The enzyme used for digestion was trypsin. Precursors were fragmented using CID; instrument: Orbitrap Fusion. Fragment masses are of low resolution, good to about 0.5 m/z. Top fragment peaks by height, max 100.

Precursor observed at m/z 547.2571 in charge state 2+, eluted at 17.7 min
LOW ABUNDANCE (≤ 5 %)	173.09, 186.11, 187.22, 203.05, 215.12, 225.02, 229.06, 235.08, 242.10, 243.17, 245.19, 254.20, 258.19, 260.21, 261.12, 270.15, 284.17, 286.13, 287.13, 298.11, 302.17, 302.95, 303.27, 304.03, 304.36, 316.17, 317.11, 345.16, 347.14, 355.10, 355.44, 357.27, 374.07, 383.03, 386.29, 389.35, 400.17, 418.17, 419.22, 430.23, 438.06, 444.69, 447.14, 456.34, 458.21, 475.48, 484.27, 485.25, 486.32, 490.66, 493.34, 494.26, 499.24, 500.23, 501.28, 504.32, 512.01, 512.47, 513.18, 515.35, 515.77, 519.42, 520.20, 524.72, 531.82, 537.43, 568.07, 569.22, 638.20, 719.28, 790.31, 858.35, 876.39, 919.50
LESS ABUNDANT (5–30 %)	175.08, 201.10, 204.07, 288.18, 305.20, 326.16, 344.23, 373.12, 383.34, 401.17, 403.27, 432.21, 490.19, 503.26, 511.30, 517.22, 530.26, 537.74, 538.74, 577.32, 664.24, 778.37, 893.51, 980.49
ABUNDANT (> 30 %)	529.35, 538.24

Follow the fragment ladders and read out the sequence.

Given a precursor m/z of 547.2571 and a charge of 2+, the neutral mass equals 1092.500 Da.

y ions, from the C-terminus, starting at water plus a proton (19.018):
y1 175.08: +156.06 = R
y3 403.27: +228.19 = possibly D + L/I, or E + V, or M + P, or N + N
y4 490.19: +86.92 = S
y5 577.32: +87.13 = S
y6 664.24: +86.92 = S
y7 778.37: +114.13 = N
y8 893.51: +115.14 = D
y9 980.49: +86.98 = S
Delta (MH+ - last y): 113.02 = L/I

We read the b series from the N-terminus, starting from a proton (1.007):
b2 201.10: +200.09 = possibly A + E, or L/I + S, or T + V
b3 316.17: +115.07 = D
b4 430.23: +114.06 = N
b5 517.22: +86.99 = S

That gives LSDNSSS(228.19 Da)R; these steps do not settle the rest. L is written for L/I.

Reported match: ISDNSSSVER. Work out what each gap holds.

228.19: VE, 228.111 by calculation
Total: 1092.505 Da calculated, 1092.500 Da from the precursor.

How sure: 99%
Peak assignments:
a2 173.09
y1 175.08
b2 201.10
y2-NH3 287.13
a3 288.18
b3-H2O 298.11
b3 316.17
y3 403.27
b4 430.23
y4 490.19
b5-H2O 499.24
b5 517.22
parent-H2O++ 538.24
y5 577.32
y6 664.24
y7 778.37
y8-NH3 876.39
y8 893.51
y9 980.49